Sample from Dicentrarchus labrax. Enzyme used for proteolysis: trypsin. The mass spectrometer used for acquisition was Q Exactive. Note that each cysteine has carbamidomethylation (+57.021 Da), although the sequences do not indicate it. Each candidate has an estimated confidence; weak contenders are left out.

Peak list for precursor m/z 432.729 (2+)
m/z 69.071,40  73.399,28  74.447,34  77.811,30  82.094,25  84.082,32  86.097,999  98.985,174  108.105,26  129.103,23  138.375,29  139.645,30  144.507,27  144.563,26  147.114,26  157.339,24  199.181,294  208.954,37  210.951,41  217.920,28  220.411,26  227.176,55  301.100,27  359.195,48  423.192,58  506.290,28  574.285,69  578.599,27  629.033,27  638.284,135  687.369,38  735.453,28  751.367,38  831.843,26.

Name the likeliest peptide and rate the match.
{"ILSQM(+15.99)EK": "95%"}

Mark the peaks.
mz,ion
84.082,imm K-NH3
86.097,imm L/I
129.103,y(1)-H2O
147.114,y(1)
199.181,a(2)
227.176,b(2)
359.195,y(3)-CH4SO
423.192,y(3)
574.285,y(5)-CH4SO
638.284,y(5)
687.369,y(6)-CH4SO
751.367,y(6)

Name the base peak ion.
The peak at m/z 86.097 is imm L/I: the immonium ion of leucine or isoleucine.